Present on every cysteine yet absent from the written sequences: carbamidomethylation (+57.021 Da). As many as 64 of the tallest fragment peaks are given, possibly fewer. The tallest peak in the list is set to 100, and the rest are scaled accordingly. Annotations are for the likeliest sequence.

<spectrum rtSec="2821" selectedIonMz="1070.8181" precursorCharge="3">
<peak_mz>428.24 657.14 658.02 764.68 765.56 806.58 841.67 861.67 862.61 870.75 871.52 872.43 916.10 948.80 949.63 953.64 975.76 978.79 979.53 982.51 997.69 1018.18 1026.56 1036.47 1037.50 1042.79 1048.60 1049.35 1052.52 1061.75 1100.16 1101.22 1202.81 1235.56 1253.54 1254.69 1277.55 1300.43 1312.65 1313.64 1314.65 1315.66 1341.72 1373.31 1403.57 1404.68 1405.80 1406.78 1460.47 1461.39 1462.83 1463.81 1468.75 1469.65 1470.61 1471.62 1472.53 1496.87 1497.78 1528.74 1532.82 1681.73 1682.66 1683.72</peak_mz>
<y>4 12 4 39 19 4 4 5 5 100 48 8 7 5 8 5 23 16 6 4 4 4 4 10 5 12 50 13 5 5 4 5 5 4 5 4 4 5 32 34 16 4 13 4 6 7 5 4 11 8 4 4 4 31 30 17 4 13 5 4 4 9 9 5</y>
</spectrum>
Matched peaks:
y8 982.51
y11 1313.64
y11^2+ 657.14
y13 1528.74
y13^2+ 764.68
y15^2+ 870.75
y17^2+ 978.79
y18^2+ 1036.47
y21^2+ 1202.81
b25^2+ 1496.87
b26^2+ 1532.82
y9-NH3 1052.52
y11 iso1 1314.65
Best match: CKLEEM[Oxidation]GFKDTDPDSKPFSLQ[Deamidated]ETYEAK
Confidence in the match: 0.70
Precursor neutral mass: 3209.432 Da

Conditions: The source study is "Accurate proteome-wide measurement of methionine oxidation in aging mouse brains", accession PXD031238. Species: Mus musculus. Conditions of this sample: strain: C57BL/6; material: brain cortex. Proteolysis was carried out with trypsin. Which instrument and fragmentation? Orbitrap Fusion Lumos and CID. Low-resolution MS/MS; allow 0.5 m/z on fragment masses.